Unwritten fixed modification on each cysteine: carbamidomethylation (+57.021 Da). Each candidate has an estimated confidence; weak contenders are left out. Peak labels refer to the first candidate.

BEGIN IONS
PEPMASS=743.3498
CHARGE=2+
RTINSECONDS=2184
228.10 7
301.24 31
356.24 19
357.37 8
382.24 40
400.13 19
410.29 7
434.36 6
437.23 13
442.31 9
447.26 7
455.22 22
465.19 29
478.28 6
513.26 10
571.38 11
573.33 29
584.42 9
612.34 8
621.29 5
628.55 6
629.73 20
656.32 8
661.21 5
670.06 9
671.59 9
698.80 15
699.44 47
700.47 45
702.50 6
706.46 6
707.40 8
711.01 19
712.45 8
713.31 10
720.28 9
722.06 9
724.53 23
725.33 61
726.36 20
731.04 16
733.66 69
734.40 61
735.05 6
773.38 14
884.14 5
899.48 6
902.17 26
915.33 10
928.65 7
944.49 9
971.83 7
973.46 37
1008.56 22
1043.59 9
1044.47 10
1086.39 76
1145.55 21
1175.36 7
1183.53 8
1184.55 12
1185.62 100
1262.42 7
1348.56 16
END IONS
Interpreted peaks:
| m/z | ion |
|---|---|
| 442.31 | y4 |
| 571.38 | y5 +E |
| 773.38 | y7 +SD |
| 902.17 | y8 +E |
| 973.46 | y9 +A |
| 1086.39 | y10 +I |
| 1185.62 | y11 +V |
| 1348.56 | y12 +Y |
| 301.24 | b2 +HY |
| 400.13 | b3 +V |
| 513.26 | b4 +I |
| 713.31 | b6 +AE |
| 915.33 | b8 +SD |
| 1044.47 | b9 +E |
| 1175.36 | b10 +M |
| 1262.42 | b11 +S |
| 884.14 | y8-H2O |
| 478.28 | y9-H2O++ |
| 382.24 | b3-H2O |
| 584.42 | b5 or y11-H2O++ |
| 734.40 | parent-H2O++ |
Putative peptide: HYVIAESDEMSAK[+6.0201], 0.99
Molecular formula: C57[13C]6H98N16O23S
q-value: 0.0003
Measured neutral mass: 1484.685 Da
Order taken from the database: S7-D8, A12-K13

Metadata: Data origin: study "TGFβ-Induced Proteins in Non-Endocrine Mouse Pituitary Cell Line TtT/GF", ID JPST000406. This sample is of Mus musculus origin. Recorded for this sample: strain: TtT/GF; material: cultured cells; silac mix: vehicle (light) and TGFβ (heavy); fraction: fraction 5. enzyme=trypsin. Spectrometer: LTQ Orbitrap. Fragments were measured at unit resolution, so match them within 0.5 m/z.